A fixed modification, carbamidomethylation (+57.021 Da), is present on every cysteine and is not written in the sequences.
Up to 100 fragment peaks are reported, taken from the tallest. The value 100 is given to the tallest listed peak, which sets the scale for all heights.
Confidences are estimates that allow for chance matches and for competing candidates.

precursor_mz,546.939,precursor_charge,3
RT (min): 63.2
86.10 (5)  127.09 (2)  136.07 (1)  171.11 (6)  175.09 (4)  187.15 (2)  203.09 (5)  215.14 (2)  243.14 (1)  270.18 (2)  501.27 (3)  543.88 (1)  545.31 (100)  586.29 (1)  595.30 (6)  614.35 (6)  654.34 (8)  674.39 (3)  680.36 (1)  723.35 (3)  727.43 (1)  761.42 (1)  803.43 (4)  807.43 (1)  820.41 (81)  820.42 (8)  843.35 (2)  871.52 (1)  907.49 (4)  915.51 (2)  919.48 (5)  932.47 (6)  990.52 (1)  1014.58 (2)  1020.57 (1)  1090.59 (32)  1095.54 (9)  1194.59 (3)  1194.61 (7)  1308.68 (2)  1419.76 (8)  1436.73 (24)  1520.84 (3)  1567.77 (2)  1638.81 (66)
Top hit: AMEIVYEEEELKR, probability 99%
Mods: none; Molecular formula: C71H115N17O25S; Matched intensity: 32%; Observed mass: 1637.795 Da
Marked peaks: 674.39 = y5; 803.43 = y6; 932.47 = y7; 1095.54 = y8; 1194.59 = y9; 654.34 = y10++; 1436.73 = y11; 1567.77 = y12; 203.09 = b2; 175.09 = a2; 1638.81 = parent; 86.10 = imm. L/I; 136.07 = imm. Y

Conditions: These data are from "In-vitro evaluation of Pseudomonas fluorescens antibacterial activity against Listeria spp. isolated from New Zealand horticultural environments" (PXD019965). Source species: Pseudomonas fluorescens. Sample details: material: cells; medium: BHI broth; time: 24 h growth; extract: whole-cell lysate, tryptic digest. Protease used: trypsin. MS used: TripleTOF 6600.